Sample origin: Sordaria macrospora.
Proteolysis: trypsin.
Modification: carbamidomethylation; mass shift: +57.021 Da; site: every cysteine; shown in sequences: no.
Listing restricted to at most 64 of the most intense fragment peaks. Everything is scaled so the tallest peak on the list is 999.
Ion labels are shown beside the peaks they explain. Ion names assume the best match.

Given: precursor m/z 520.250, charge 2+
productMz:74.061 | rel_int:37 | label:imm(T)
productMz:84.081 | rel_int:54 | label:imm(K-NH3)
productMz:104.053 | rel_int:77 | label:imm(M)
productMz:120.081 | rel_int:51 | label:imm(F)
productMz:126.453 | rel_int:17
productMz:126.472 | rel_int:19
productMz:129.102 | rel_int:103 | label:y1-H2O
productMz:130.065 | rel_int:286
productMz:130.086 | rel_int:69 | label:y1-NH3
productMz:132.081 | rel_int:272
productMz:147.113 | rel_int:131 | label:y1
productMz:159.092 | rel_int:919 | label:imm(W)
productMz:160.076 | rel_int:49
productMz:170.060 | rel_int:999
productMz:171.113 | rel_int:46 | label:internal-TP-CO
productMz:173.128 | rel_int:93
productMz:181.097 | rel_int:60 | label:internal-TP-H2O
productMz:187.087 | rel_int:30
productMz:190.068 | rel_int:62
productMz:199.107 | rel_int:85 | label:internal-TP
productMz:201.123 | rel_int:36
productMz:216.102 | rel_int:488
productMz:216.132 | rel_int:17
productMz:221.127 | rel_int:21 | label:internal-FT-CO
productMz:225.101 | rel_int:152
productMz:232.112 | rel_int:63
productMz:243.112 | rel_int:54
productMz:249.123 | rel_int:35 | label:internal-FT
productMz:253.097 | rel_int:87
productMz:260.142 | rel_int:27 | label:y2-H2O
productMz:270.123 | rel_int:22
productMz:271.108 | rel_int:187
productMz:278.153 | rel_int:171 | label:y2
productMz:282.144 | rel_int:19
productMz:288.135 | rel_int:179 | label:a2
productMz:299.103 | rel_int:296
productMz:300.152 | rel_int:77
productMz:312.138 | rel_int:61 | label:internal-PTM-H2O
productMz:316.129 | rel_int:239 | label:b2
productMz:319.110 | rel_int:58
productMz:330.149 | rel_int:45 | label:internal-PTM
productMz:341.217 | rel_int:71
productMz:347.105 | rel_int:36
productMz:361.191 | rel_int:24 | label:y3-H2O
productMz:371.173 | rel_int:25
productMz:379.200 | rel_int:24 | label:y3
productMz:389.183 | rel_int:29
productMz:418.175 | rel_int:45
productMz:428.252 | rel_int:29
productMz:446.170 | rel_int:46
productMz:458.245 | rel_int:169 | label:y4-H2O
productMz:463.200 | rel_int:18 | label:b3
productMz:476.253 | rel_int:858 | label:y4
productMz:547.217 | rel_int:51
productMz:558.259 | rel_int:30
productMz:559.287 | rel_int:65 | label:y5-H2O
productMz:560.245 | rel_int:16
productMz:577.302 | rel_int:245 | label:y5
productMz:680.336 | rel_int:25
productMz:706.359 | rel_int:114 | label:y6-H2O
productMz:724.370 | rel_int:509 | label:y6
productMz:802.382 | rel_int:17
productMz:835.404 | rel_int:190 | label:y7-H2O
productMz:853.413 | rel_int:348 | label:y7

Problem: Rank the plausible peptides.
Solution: WEFTPTMK
Confidence: almost certain

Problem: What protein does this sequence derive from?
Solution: V-type proton ATPase catalytic subunit A (SMACR_07533, A0A8S8ZUJ3), residues 353 to 360.

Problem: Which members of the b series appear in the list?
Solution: b2 and b3.

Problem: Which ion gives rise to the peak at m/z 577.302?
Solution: Ion y5 is the peak at m/z 577.302: the last 5 residues (TPTMK), charge 1+.

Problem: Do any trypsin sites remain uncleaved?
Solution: None were missed.